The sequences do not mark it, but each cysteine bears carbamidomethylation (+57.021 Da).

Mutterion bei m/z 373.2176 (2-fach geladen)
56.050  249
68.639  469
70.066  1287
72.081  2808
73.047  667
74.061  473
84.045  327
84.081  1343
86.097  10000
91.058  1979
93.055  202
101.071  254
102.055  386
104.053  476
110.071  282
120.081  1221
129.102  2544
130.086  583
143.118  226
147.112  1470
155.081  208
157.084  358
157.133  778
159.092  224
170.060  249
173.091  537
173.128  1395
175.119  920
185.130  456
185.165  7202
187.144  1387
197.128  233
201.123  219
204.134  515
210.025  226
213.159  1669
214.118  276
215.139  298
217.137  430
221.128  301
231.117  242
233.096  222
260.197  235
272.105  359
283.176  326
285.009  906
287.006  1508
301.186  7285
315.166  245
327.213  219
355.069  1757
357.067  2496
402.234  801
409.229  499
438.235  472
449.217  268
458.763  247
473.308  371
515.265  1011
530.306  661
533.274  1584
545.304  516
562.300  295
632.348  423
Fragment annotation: 70.066 imm(P), 72.081 imm(V), 74.061 imm(T), 84.081 imm(K-NH3), 86.097 imm(L/I), 104.053 imm(M), 129.102 y1-H2O+, 130.086 y1-NH3+, 147.112 y1+, 155.081 int PG, 185.165 a2+, 204.134 y2+, 213.159 b2+, 231.117 int VM, 233.096 int MT, 283.176 y3-H2O+, 301.186 y3+, 402.234 y4+, 515.265 y5-H2O+, 533.274 y5+, 632.348 y6+
Candidates, best first: {"LVMTPGK": 0.99}
Mods: none | Formula: C33H60N8O9S | Precursor error: +0.3 ppm | Share of listed intensity explained: 62% | Bonds covered: 6 of 6 | Observed mass: 744.421 Da | Residues the ladder does not order: none

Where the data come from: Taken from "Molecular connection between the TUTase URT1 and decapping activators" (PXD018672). Sampled organism(s): Arabidopsis thaliana. Enzymatic digestion was performed using trypsin.